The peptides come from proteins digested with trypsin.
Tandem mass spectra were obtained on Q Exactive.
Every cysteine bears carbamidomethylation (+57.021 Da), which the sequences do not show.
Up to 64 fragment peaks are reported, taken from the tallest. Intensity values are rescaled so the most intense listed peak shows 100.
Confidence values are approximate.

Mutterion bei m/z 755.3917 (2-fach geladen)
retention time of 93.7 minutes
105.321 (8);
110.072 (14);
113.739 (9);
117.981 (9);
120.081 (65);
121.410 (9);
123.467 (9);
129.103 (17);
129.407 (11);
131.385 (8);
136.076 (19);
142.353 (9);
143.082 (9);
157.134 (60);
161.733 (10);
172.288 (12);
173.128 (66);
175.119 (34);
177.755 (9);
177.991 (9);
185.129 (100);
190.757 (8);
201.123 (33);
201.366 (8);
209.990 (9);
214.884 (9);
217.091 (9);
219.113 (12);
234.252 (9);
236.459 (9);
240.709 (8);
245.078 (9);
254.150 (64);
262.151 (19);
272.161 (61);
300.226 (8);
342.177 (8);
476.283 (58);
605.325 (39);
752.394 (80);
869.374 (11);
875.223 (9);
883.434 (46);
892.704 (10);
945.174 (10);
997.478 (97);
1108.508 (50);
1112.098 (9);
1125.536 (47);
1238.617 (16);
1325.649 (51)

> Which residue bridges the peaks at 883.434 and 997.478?
Between the peaks lies a gap of 114.044, matching asparagine (N), for which the residue mass is 114.043.

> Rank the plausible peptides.
1. IASLQNMFETLSR [0.99]

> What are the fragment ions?
120.081 F immonium, 157.134 a2, 173.128 int. SL-CO, 175.119 y1, 185.129 b2, 201.123 int. SL, 254.150 b3-H2O, 262.151 y2, 272.161 b3, 476.283 y4, 605.325 y5, 752.394 y6, 883.434 y7, 997.478 y8, 1108.508 y9-NH3, 1125.536 y9, 1238.617 y10, 1325.649 y11

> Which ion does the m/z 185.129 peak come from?
Peak m/z 185.129 -> b2: the first 2 residues (IA), charge 1+.

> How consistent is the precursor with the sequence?
m/z (calc) = 755.3901; error = +2.1 ppm.

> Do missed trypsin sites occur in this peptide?
It has none.